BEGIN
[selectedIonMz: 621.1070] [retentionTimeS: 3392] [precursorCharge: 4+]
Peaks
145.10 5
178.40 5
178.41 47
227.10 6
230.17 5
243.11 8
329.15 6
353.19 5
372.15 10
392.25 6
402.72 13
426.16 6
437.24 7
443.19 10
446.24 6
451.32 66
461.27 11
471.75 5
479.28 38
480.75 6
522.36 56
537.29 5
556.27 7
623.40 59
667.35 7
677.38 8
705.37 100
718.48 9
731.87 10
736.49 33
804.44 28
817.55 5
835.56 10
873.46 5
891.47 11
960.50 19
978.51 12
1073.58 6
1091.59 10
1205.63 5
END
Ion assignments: y_1 451.32, y_2 522.36, y_3 623.40, y_4 736.49, y_5 835.56, b_1 392.25, b_2 479.28, b_4 705.37, b_5 804.44, b_6 891.47, b_7 978.51, b_8 1091.59, b_9 1205.63, y_4-H2O 718.48, y_5-H2O 817.55, b_2-H2O 461.27, b_6-H2O 873.46, b_7-H2O 960.50, b_8-H2O 1073.58, a_4 677.38, int PE 227.10, int NQ 243.11, int QEA 329.15, int NQE 372.15, int NQEA 443.19
Putative peptide: (tmtpro)-SSPEVSSINQEALVLTAK(tmtpro)
Certainty: 0.99
Error: +0.2 ppm
Intensity explained: 79%
Bonds covered: 13 of 17
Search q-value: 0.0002
Taxon: Homo sapiens
Neutral mass: 2480.399 Da
Stretches of unproven order: P3-E4, Q10-L13

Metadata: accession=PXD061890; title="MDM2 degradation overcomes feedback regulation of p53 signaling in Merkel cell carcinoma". In terms of species, the sample is from Homo sapiens. Peptides were produced with trypsin as the protease. Note that the data were acquired on Orbitrap Fusion Lumos with HCD fragmentation.